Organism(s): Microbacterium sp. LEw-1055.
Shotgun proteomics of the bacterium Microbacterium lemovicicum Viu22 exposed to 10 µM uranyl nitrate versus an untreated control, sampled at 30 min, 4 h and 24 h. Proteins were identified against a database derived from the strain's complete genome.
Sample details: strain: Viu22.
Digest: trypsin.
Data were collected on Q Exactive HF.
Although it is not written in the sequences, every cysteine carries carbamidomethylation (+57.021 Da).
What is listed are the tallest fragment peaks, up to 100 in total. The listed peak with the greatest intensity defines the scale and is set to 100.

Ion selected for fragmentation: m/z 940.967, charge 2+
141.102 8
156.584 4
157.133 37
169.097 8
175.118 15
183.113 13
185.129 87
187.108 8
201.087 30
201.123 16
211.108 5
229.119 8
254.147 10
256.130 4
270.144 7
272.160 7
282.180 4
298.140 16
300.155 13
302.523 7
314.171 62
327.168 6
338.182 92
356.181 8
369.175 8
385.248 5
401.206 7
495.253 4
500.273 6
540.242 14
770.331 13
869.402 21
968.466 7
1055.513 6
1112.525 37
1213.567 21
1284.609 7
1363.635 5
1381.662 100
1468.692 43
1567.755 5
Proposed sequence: LAEVSPATGSVVTESDYR
How sure: 99%
Alternative assignments: none close
Modified residues: none
Chemical formula: C80H129N21O31
Matched intensity: 89%
Bonds covered: 14 of 17
Ions assigned: PA-CO internal = 141.10 | a2+ = 157.13 | PA internal = 169.10 | y1+ = 175.12 | VT-H2O internal = 183.11 | b2+ = 185.13 | VS internal = 187.11 | AE internal = 201.09 | VT internal = 201.12 | EV-H2O internal = 211.11 | EV internal = 229.12 | SPA internal = 256.13 | PAT internal = 270.14 | AEV internal = 300.16 | b3+ = 314.17 | PATG internal = 327.17 | y2+ = 338.18 | b5+ = 500.27 | y4+ = 540.24 | y6+ = 770.33 | y7+ = 869.40 | y8+ = 968.47 | y9+ = 1055.51 | y10+ = 1112.53 | y11+ = 1213.57 | y12+ = 1284.61 | y13+ = 1381.66 | y14+ = 1468.69 | y15+ = 1567.76